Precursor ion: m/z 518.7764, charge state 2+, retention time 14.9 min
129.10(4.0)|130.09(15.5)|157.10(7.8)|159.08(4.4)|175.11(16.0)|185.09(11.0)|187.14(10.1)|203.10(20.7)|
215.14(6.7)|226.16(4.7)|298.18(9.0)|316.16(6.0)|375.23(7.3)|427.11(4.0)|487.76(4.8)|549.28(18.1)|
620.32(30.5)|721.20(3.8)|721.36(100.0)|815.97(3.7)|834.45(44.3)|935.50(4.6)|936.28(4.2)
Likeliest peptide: TTITAC(+71.04)LSR
Match probability: 0.90
Chemical formula: C42H77N13O15S
Mass error: -0.0 ppm
Share of listed intensity explained: 82%
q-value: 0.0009
Identified fragments:
375.23  y3
549.28  y4
620.32  y5
721.36  y6
834.45  y7
935.50  y8
203.10  b2
185.09  b2-H2O
298.18  b3-H2O
175.11  a2
187.14  internal TI-CO
215.14  internal TI

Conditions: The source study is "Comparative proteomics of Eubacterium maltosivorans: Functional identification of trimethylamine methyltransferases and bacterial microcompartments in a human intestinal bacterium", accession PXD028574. The sample was sourced from Eubacterium maltosivorans. Experimental condition: material: cells; medium: basal medium with 2.5 g/L peptone and 2.5 g/L yeast extract; time: late exponential phase. Digestion enzyme: trypsin. Fragment spectra were generated by HCD and measured on Orbitrap Exploris 480.